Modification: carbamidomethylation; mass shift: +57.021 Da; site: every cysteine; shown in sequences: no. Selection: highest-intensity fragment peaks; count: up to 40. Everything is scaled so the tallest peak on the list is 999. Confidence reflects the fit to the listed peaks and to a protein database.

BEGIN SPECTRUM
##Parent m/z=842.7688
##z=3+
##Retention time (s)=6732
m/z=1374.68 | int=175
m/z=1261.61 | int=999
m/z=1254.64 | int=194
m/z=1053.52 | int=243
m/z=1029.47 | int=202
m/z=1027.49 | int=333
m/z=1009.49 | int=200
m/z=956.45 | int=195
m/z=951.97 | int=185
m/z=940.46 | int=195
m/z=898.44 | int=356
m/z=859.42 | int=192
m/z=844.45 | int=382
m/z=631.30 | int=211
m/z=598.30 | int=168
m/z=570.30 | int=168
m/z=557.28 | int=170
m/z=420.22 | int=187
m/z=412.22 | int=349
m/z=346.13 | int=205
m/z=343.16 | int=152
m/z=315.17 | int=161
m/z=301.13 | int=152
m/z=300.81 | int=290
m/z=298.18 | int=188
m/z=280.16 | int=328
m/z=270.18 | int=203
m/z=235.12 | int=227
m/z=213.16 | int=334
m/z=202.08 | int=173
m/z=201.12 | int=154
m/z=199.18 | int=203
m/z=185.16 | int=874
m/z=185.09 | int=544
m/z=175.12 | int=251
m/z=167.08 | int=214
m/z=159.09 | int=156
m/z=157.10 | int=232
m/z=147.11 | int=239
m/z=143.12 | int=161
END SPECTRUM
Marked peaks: y1 (147.11); y3 (420.22); y4 (557.28); y8 (956.45); y9 (1027.49); y11 (1261.61); y11++ (631.30); y12 (1374.68); y17++ (951.97); b2 (213.16); b10 (1053.52); y9-H2O (1009.49); a2 (185.16); int PS-CO (157.10); int PS-H2O (167.08); int PS (185.09); int SI (201.12); int PH (235.12); int IPS-H2O (280.16); int IPS (298.18); int NW (301.13); int SIN (315.17); int GGEV (343.16); int PSIN (412.22); int PSINW (598.30); W immonium (159.09)
Leading candidate: VIPSINWGGEVIPHAAAQEHSWK
Conf.: 90%
Modified residues: none
Elemental formula: C116H172N32O32
Mass error: +1.2 ppm
Explained intensity: 70%
Bonds covered: 10 of 22
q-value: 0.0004
Source protein: Bile acid-CoA:amino acid N-acyltransferase (Baat, Q63276)
Residues: 380-402
Measured neutral mass: 2525.285 Da
Order not fixed by the main ion series: V1-I2, P3-N6, W7-E10, P13-H14, A16-E19, S21-W22

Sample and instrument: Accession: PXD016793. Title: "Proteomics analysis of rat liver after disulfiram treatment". The sample comes from Rattus norvegicus. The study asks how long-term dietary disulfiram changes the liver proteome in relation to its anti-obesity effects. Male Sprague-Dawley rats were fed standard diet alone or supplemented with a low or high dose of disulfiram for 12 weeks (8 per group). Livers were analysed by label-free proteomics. Sample details: strain: Sprague-Dawley; material: liver; treatment: none (standard diet alone); dose: 0 mg/kg body weight; medium: standard diet; time: 12 weeks. Proteins were digested with trypsin. These are HCD spectra acquired on Q Exactive.